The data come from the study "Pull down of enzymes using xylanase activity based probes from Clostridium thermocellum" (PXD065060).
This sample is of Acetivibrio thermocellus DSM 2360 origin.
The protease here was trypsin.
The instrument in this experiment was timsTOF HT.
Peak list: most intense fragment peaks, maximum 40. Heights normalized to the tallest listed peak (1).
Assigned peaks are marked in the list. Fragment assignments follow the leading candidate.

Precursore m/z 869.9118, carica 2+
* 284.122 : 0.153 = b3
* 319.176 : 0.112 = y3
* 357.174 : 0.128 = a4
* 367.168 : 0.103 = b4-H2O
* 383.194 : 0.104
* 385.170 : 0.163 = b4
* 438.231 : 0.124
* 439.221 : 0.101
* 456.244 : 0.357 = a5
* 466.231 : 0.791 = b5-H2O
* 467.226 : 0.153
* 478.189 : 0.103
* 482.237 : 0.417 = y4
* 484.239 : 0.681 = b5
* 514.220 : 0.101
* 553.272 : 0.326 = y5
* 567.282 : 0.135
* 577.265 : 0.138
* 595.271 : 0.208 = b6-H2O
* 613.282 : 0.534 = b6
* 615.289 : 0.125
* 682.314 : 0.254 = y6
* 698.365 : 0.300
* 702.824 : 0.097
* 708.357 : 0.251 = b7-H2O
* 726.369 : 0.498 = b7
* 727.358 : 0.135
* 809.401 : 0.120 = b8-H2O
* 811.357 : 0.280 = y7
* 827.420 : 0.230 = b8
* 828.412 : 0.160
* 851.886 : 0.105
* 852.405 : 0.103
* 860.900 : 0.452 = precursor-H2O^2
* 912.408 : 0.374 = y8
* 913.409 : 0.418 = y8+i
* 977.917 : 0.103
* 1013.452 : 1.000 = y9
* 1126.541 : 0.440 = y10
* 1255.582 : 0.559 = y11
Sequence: GPETVELTTEEAYSGR 99%
Modified residues: none
Theoretical neutral mass: 1737.8057 Da
Precursor mass error: +1.9 ppm
Intensity explained: 81%
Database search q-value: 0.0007
Source protein: Beta-xylanase (Cthe_1838, A3DGI0)
Taxon: Acetivibrio thermocellus
Measured neutral mass: 1737.809 Da
Residues the ladder does not order: G1-E3, S14-R16